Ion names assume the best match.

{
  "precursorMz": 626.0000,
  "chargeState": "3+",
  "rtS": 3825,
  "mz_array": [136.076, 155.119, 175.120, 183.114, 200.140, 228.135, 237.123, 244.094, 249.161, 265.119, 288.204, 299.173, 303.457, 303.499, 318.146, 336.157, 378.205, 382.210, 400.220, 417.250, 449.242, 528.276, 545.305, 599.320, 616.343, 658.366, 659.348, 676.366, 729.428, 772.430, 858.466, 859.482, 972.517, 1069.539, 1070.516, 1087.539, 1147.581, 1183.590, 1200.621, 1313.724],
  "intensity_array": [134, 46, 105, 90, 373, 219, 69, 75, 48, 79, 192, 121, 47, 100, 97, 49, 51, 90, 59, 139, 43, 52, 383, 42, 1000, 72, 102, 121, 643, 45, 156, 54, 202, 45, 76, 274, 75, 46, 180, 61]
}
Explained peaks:
* 136.076 = imm. Y
* 175.120 = y1
* 200.140 = a2
* 228.135 = b2
* 237.123 = internal TY-CO
* 244.094 = internal NE
* 265.119 = internal TY
* 288.204 = y2
* 299.173 = b3
* 318.146 = internal ATY-H2O
* 336.157 = internal ATY
* 378.205 = internal TYL
* 382.210 = b4-H2O
* 400.220 = b4
* 417.250 = y3
* 449.242 = internal LATY
* 528.276 = y4-NH3
* 545.305 = y4
* 599.320 = y5-NH3
* 616.343 = y5
* 658.366 = b6-H2O
* 659.348 = b6-NH3
* 676.366 = b6
* 729.428 = y6
* 772.430 = b7-NH3
* 858.466 = y7
* 972.517 = y8
* 1069.539 = y9-H2O
* 1070.516 = y9-NH3
* 1087.539 = y9
* 1147.581 = b10
* 1183.590 = y10-NH3
* 1200.621 = y10
* 1313.724 = y11
First choice: NLATYLLDNELAQEIR, very strong
Mass error: +2.3 ppm | Matched intensity: 93% | Backbone bonds with an ion: 14 of 15 | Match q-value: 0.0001 | Organism: Drosophila melanogaster | Stretches of unproven order: N1-L2

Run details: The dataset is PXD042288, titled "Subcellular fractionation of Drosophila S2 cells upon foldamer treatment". The sample was prepared from Drosophila melanogaster. Experimental condition: material: cultured cells; medium: Schneider's Drosophila medium; time: 48 h. Digest: trypsin. How were the spectra acquired? On Q Exactive HF, using HCD.